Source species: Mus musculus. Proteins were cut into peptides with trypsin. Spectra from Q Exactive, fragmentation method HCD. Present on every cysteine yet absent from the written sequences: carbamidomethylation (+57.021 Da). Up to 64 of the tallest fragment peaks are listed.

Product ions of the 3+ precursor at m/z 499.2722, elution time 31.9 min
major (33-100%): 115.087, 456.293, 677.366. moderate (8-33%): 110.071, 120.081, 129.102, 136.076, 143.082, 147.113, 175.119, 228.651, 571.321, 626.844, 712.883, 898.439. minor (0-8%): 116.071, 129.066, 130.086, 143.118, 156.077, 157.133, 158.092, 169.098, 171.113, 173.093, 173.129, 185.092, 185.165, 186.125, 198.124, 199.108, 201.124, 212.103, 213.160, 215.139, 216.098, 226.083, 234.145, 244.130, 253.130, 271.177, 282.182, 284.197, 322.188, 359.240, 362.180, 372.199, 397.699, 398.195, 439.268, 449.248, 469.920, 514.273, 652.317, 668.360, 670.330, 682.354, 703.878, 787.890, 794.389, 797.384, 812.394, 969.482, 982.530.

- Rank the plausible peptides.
  AATNRPNSIDPALR
P(correct): 0.99
Alternative assignments: n/a

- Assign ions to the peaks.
  115.087: a2, 143.082: b2, 158.092: y1-NH3, 169.098: int. PA, 173.093: int. AT, 173.129: int. SI-CO, 175.119: y1, 201.124: int. SI, 212.103: int. PN, 216.098: int. TN, 228.651: y4^2+, 244.130: b3, 271.177: y2-NH3, 282.182: int. PAL, 359.240: y3, 372.199: int. TNR, 397.699: b8-H2O^2+, 398.195: b8-NH3^2+, 439.268: y4-NH3, 456.293: y4, 514.273: b5, 571.321: y5, 626.844: y11^2+, 668.360: y12-H2O^2+, 677.366: y12^2+, 703.878: y13-H2O^2+, 712.883: y13^2+, 794.389: b8-H2O, 812.394: b8, 982.530: y9

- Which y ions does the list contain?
  y1, y3, y4, y5, y9, y11, y12 and y13.

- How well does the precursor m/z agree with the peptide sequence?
  Calculated m/z 499.2707 implies an error of +3.0 ppm.

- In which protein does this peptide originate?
  Transitional endoplasmic reticulum ATPase (Vcp, Q01853), residues 345 to 358.

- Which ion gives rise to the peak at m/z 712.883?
  Peak at m/z 712.883, assigned y13^2+: the last 13 residues (ATNRPNSIDPALR), charge 2+.